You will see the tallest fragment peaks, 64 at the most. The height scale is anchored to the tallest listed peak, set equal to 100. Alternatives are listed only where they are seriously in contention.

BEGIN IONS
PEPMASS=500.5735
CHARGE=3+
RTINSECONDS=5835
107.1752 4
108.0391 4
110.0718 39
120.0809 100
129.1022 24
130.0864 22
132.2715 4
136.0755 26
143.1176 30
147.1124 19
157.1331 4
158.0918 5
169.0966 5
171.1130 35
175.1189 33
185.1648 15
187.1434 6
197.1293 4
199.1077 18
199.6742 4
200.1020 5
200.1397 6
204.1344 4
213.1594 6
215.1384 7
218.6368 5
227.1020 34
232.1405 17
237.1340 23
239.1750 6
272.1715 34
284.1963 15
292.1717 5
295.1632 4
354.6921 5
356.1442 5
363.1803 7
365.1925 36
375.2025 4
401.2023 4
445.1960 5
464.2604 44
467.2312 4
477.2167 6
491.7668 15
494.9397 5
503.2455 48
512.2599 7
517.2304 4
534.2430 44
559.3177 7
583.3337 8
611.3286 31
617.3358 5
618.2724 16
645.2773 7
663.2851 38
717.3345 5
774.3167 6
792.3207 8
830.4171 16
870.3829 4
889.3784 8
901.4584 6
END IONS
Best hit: VHQVFPEEGNMGR
Probability correct: 99%
Also possible: none
PTMs: none
Formula: C64H98N20O20S
Calculated mass: 1498.6987 Da
Intensity explained: 60%
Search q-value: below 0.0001
From protein: Uncharacterized protein (TRIADDRAFT_33763, B3SD55)
Protein positions: 224-236
Order not fixed by the main ion series: V1-H2
Explained peaks: 175.1189 is y1; 232.1405 is y2; 363.1803 is y3; 477.2167 is y4; 534.2430 is y5; 663.2851 is y6; 792.3207 is y7; 889.3784 is y8; 445.1960 is y8(2+); 237.1340 is b2; 365.1925 is b3; 464.2604 is b4; 611.3286 is b5; 354.6921 is b6(2+); 158.0918 is y1-17; 645.2773 is y6-18; 774.3167 is y7-18; 503.2455 is b9-18(2+); 583.3337 is a5; 199.1077 is internal PE-28; 227.1020 is internal PE; 356.1442 is internal PEE; 375.2025 is internal QVF; 512.2599 is internal HQVF; 110.0718 is Imm-H; 120.0809 is Imm-F

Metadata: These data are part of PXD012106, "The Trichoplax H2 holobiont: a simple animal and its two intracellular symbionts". The biological source of the sample is Trichoplax sp. H2. Experimental condition: material: whole animals. The peptides result from digestion with trypsin. Data were collected with HCD fragmentation on Q Exactive.